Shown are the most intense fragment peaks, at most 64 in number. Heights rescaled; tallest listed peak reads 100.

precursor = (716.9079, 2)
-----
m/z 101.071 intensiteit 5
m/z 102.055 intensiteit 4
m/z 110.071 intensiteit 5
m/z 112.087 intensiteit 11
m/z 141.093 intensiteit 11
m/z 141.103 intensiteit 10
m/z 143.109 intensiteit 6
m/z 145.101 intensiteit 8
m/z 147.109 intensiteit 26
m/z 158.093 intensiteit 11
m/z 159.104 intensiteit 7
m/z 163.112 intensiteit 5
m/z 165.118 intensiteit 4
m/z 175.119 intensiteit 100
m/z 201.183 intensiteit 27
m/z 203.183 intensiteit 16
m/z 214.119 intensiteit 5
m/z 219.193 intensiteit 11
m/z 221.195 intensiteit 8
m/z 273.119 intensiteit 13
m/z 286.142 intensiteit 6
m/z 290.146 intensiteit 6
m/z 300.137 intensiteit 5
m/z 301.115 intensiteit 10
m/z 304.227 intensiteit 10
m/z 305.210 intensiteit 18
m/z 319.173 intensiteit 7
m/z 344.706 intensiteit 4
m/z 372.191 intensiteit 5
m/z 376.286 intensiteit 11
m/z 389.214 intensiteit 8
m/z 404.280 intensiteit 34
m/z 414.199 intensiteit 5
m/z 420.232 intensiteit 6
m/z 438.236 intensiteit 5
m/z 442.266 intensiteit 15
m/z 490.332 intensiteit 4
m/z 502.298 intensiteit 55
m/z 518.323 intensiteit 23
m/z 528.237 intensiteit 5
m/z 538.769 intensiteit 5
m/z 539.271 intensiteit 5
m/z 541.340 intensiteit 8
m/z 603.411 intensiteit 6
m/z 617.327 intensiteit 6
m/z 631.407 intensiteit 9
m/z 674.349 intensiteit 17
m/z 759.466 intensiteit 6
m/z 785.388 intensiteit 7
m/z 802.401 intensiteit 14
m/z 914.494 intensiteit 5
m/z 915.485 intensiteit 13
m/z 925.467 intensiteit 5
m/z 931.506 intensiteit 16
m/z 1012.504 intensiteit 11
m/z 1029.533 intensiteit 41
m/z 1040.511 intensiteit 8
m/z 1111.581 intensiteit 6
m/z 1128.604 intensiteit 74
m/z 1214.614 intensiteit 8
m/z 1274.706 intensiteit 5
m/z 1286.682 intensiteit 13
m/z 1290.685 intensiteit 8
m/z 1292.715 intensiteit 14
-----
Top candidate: [iTRAQ8plex]-VNLQGDIVDR (confident)
Mods: an iTRAQ 8-plex tag on the N-terminus
Calculated mass: 1431.7988 Da
Precursor mass error: +1.7 ppm
Explained intensity: 55%
Source protein: Alpha-adducin (ADD1, A0A452FUX8)
Location: 200-209
Labelled peaks:
ion	m/z
y1	175.119
y4	502.298
y9	1029.533
b1	404.280
b2	518.323
cleaved tag	305.210
y6	674.349
b6	931.506
y7	802.401
y8	915.485
y2-NH3	273.119
immonium R-NH3	112.087
a1	376.286
y9-NH3	1012.504
y1-NH3	158.093
int. QGD	301.115
b3	631.407
y3	389.214
b4	759.466
y5	617.327
y2	290.146
a3	603.411
int. GDI	286.142
y3-NH3	372.191
int. LQGD	414.199
b6-NH3	914.494
immonium Q	101.071
a2	490.332

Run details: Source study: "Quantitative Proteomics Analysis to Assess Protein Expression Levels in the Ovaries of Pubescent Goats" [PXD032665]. Sample source (organism): Capra hircus. Conditions of this sample: strain: Anhui white goat; material: ovary; itraq mix: prepubertal and pubertal ovaries. The peptides come from proteins digested with trypsin. Recorded on Q Exactive HF.